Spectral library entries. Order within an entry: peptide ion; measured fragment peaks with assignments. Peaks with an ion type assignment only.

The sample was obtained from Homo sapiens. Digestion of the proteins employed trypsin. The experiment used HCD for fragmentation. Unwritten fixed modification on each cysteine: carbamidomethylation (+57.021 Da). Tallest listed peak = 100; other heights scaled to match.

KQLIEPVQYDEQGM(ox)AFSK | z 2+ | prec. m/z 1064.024
101.071 9 Q immonium
101.108 14 a1
129.102 100 y1-H2O
130.086 8 y1-NH3
136.076 19 Y immonium
147.113 23 y1
197.129 8 int(PV)
214.155 16 int(QL-CO)
227.175 19 int(LI)
234.145 46 y2
239.150 38 b2-H2O
240.134 59 b2-NH3
242.150 38 int(QL)
257.161 42 b2
325.186 18 int(PVQ)
352.234 22 b3-H2O
353.219 23 b3-NH3
355.234 28 int(QLI)
370.246 67 b3
381.212 32 y3
452.250 20 y4
455.333 26 a4
466.307 11 b4-NH3
483.328 49 b4
584.379 16 a5
592.307 22 y6-CH4SO
594.359 15 b5-H2O
595.349 15 b5-NH3
603.278 14 int(PVQYD)
612.373 77 b5
656.305 17 y6
720.369 8 y7-CH4SO
808.494 19 b7
849.406 20 y8-CH4SO
913.401 15 y8
1028.431 8 y9
1032.028 9 prec-CH4SO(2+)
1032.527 16 prec-CH4SO(2+) M+1
1127.501 18 y10-CH4SO
1191.499 15 y10
1255.552 17 y11-CH4SO
1319.547 15 y11
1451.683 75 y13-CH4SO
1515.680 64 y13
1580.711 21 y14-CH4SO
1644.716 15 y14
Confidence: confident

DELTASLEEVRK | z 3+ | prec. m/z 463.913
129.103 13 y1-H2O
130.087 6 y1-NH3
147.113 8 y1
217.082 100 a2
242.114 9 int(TAS-H2O)
245.077 60 b2
260.125 11 int(TAS)
303.215 9 y2
358.162 6 b3
387.231 9 y6(2+)
402.283 26 y3
430.746 17 y7(2+)
466.264 18 y8(2+)
507.785 6 y9-H2O(2+)
514.265 6 int(EEVR)
516.788 16 y9(2+)
531.325 29 y4
573.332 6 y10(2+)
642.359 7 y5-H2O
660.368 60 y5
773.456 25 y6
842.479 6 y7-H2O
860.484 67 y7
931.522 35 y8
1032.566 17 y9
Confidence: confident

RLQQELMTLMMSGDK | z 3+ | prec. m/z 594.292
129.102 25 y1-H2O
130.086 8 y1-NH3
147.113 18 y1
187.144 30 int(TL-CO)
215.138 6 int(TL)
244.131 5 y2-H2O
262.139 7 y2
270.192 9 b2
319.161 8 y3
398.254 20 b3
406.192 39 y4
526.310 27 b4
537.236 36 y5
627.359 18 a5
655.354 100 b5
668.272 54 y6
740.442 10 a6
768.436 59 b6
781.357 7 y7
882.409 27 y8
899.474 22 b7
982.504 10 b8-H2O
Confidence: probable